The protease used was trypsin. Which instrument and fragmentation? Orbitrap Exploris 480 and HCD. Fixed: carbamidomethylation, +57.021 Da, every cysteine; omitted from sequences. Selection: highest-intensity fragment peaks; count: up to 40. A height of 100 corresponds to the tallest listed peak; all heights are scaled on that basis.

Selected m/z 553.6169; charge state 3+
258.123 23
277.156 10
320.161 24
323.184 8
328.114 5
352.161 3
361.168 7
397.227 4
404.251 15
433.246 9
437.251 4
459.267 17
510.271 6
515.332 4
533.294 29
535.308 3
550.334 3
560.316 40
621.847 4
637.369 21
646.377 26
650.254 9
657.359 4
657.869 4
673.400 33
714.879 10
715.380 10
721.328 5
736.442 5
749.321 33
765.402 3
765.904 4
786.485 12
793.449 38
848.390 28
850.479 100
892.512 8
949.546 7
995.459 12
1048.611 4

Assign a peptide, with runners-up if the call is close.
1. ETDAGHGVVFLEGLSK (99%)

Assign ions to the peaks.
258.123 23 n/a
277.156 10 n/a
320.161 24 n/a
323.184 8 n/a
328.114 5 b3-H2O+
352.161 3 n/a
361.168 7 n/a
397.227 4 y7++
404.251 15 y4+
433.246 9 n/a
437.251 4 n/a
459.267 17 n/a
510.271 6 n/a
515.332 4 n/a
533.294 29 y5+
535.308 3 n/a
550.334 3 n/a
560.316 40 n/a
621.847 4 y12++
637.369 21 n/a
646.377 26 y6+
650.254 9 b7-H2O+
657.359 4 y13++
657.869 4 n/a
673.400 33 n/a
714.879 10 y14++
715.380 10 y14++ 13C
721.328 5 n/a
736.442 5 n/a
749.321 33 b8-H2O+
765.402 3 y15++
765.904 4 y15++ 13C
786.485 12 n/a
793.449 38 y7+
848.390 28 b9-H2O+
850.479 100 n/a
892.512 8 y8+
949.546 7 n/a
995.459 12 b10-H2O+
1048.611 4 y10+
Probably co-isolated: GVYLITGGLGR, 2+, precursor 553.32. Ions: b3+ 320.16, b4+ 433.25, y5+ 459.27, y6+ 560.32, y7+ 673.40, y8+ 786.49, y9+ 949.55